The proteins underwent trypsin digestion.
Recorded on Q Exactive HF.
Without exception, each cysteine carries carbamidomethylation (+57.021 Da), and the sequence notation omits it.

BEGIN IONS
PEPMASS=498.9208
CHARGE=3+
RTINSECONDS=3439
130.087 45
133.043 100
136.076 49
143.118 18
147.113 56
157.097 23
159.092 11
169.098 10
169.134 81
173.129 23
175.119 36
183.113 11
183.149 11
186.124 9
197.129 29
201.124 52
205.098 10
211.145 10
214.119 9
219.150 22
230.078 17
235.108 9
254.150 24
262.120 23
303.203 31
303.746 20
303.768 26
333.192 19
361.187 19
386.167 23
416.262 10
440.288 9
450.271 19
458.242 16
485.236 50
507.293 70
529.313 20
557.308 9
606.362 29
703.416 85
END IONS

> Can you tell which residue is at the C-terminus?
Residue: lysine (K).

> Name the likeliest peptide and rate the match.
* VGVNDFCPVGFGVK (99%)

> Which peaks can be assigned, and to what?
mz,ion
147.113,y1
303.203,y3
450.271,y4
507.293,y5
254.150,y5^2
606.362,y6
703.416,y7
157.097,b2
485.236,b5
130.087,y1-NH3
262.120,internal GFG
361.187,internal VGFG
386.167,internal GVND
458.242,internal PVGFG
557.308,internal PVGFGV
133.043,imm. C(cam)

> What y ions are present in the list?
y1, y3, y4, y5, y6 and y7.

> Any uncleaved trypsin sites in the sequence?
None.

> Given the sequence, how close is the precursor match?
The deviation from the calculated m/z of 498.9185 is +4.6 ppm.

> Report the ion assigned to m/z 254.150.
m/z 254.150 represents y5^2, namely the last 5 residues (GFGVK), charge 2+.